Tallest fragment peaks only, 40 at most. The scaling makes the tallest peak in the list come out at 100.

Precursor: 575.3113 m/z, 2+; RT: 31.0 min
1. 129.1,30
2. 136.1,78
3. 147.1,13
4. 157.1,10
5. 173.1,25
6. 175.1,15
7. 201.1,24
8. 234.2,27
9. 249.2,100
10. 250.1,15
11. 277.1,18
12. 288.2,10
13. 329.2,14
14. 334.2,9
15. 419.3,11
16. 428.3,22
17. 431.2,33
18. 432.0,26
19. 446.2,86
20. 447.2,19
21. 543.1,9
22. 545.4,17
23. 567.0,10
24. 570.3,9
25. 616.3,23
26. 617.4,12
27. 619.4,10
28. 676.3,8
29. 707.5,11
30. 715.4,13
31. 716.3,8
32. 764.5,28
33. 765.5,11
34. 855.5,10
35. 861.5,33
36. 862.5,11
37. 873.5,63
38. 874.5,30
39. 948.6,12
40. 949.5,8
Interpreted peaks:
mz,ion
147.1,y1 +K
234.2,y2 +S
446.2,y4 +PD
545.4,y5 +V
616.3,y6 +A
715.4,y7 +V
873.5,y9 +GT
277.1,b2 +YI
334.2,b3 +G
129.1,y1-H2O
855.5,y9-H2O
249.2,a2
676.3,a7
428.3,y4-H2O or y9-H2O(2+)
447.2,y4+i
617.4,y6+i
874.5,y9+i
Rank 1: YIGTVAVPDSK
Assignment confidence: very high
Modifications: none; Elemental formula: C52H84N12O17; Calculated mass: 1148.6077 Da; Bonds covered: 8 of 10; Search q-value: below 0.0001; Taxon: Mus musculus; Precursor neutral mass: 1148.608 Da

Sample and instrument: The sample is from Mus musculus. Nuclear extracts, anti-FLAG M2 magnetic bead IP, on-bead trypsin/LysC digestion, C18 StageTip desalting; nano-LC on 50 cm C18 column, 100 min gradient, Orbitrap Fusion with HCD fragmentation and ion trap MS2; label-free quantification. The sample: strain: TX1072 female embryonic stem cell line or derived clone; material: embryonic stem cell nuclear extract; extract: anti-FLAG immunoprecipitation, on-bead digest. The digesting enzyme was trypsin. Note that the data were acquired on Orbitrap Fusion with HCD fragmentation. MS2 resolution: low (0.5 m/z tolerance).